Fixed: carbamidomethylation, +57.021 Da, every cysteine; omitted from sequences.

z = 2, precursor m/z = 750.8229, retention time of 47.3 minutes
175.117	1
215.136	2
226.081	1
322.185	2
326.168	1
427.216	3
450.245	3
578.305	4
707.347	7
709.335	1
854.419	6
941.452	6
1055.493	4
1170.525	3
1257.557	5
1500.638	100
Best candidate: ENSDNSFEQQFR
Probability correct: 99%
Lower-ranked matches: none in contention
Mods: none; Share of listed intensity explained: 95%; Bonds covered: 10 of 11; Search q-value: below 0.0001; Stretches of unproven order: E1-N2
Fragment matches:
175.117	1 y1+
215.136	2 ?
226.081	1 b2-H2O+
322.185	2 y2+
326.168	1 ?
427.216	3 ?
450.245	3 y3+
578.305	4 y4+
707.347	7 y5+
709.335	1 ?
854.419	6 y6+
941.452	6 y7+
1055.493	4 y8+
1170.525	3 y9+
1257.557	5 y10+
1500.638	100 parent+

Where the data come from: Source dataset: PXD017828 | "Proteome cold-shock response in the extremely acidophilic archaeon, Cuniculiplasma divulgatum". Taxon: Cuniculiplasma divulgatum. Proteins were cut into peptides with trypsin.